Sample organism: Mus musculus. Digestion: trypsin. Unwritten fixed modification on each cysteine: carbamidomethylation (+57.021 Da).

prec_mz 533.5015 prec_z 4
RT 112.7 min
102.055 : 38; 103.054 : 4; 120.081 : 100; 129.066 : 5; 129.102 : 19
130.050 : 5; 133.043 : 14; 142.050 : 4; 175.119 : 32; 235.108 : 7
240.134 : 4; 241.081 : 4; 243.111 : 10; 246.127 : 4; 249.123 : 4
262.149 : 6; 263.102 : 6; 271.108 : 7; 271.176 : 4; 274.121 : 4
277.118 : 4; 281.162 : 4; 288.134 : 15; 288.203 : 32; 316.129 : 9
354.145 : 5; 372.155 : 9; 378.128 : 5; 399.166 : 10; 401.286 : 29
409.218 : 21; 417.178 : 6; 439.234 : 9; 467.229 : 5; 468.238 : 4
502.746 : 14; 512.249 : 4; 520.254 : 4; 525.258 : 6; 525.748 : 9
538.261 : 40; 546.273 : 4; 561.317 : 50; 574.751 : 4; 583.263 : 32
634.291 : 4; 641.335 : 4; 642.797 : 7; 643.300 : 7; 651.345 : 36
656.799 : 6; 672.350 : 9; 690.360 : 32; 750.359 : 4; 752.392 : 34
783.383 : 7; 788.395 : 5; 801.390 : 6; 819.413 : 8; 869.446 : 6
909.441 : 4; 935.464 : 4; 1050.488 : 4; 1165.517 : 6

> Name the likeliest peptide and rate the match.
#1 KECKIEFDDFEECLLR - secure

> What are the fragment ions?
175.119 = y1+, 288.203 = y2+, 401.286 = y3+, 561.317 = y4+, 281.162 = y4++, 690.360 = y5+, 546.273 = b4+, 788.395 = b6+, 935.464 = b7+, 468.238 = b7++, 1050.488 = b8+, 525.748 = b8++, 1165.517 = b9+, 583.263 = b9++, 656.799 = b10++, 271.176 = y2-NH3+, 672.350 = y5-H2O+, 801.390 = y6-H2O+, 240.134 = b2-H2O+, 574.751 = b9-NH3++, 235.108 = int(FD-CO), 246.127 = int(CL-CO), 249.123 = int(EF-CO), 263.102 = int(FD), 274.121 = int(CL), 277.118 = int(EF), 378.128 = int(FDD), 102.055 = immonium E, 120.081 = immonium F, 133.043 = immonium C(cam)

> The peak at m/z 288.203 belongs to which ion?
It is y2+ at m/z 288.203: the last 2 residues (LR), charge 1+.